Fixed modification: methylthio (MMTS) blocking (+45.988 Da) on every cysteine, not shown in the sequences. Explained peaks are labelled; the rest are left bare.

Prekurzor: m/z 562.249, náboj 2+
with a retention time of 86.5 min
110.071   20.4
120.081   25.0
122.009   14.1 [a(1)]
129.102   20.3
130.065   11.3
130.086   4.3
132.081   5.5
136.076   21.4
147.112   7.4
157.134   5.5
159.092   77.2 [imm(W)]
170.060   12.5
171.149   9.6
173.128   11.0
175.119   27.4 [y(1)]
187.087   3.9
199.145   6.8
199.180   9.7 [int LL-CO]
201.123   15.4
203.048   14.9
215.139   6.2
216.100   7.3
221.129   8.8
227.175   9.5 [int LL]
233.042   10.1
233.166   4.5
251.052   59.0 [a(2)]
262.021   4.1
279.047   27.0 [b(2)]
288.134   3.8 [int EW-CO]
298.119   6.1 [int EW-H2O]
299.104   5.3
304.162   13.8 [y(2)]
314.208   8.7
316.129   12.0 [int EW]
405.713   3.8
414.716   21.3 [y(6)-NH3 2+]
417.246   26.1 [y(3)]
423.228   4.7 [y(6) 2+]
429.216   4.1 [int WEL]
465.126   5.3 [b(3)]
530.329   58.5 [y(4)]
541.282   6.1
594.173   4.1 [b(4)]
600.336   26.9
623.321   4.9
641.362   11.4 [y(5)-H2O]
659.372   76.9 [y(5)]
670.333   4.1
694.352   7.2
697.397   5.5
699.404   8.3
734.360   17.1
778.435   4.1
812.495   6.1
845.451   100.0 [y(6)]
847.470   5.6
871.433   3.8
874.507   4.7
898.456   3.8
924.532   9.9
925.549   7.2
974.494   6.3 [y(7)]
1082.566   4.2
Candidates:
1. CEWELLER (confident, 99%)
PTMs: only the fixed ones | Calculated mass: 1122.4838 Da | Intensity explained: 60% | Order not shown by the fragments: none

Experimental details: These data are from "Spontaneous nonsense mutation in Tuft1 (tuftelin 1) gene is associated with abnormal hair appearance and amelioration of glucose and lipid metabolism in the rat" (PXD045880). The sample was taken from Rattus norvegicus. Recorded for this sample: strain: BXH6 recombinant inbred; material: liver; genotype: wild type. Protease for the digest: trypsin. The instrument was Orbitrap Exploris 480, and the fragmentation method was HCD.